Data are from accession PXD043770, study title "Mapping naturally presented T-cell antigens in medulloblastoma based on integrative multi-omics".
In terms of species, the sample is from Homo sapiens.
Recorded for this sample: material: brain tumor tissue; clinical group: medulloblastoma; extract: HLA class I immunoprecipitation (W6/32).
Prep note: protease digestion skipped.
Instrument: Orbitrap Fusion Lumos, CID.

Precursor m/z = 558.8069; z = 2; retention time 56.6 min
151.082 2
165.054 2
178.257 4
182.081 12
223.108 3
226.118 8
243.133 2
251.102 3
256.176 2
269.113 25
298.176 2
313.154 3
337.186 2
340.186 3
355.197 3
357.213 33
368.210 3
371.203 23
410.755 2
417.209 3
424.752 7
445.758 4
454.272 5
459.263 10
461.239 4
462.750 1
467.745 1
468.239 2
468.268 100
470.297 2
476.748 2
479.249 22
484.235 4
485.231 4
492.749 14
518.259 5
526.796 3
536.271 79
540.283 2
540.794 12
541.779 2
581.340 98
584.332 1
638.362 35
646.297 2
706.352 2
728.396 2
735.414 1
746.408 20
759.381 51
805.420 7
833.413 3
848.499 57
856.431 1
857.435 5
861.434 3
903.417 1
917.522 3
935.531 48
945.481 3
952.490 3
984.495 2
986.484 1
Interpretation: RVDPIGPLSY
Assignment confidence: very strong
Competing matches: -
Formula: C51H81N13O15
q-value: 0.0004
Residues the ladder does not order: R1-V2, P4-I5
Interpreted peaks: {"b9 2+": 468.268, "b5": 581.340, "y5": 536.271, "b8": 848.499, "b9": 935.531, "b6": 638.362, "y2": 269.113, "b3": 371.203, "y4": 479.249, "y7": 746.408, "y1": 182.081, "b9-H2O 2+": 459.263, "b8 2+": 424.752, "y5-H2O": 518.259, "y4-H2O": 461.239, "int(GPLS)": 355.197, "y8": 861.434, "b7 2+": 368.210, "b9-H2O": 917.522, "y2-H2O": 251.102, "y7-H2O": 728.396, "int(PLS)": 298.176, "b2": 256.176, "b7": 735.414}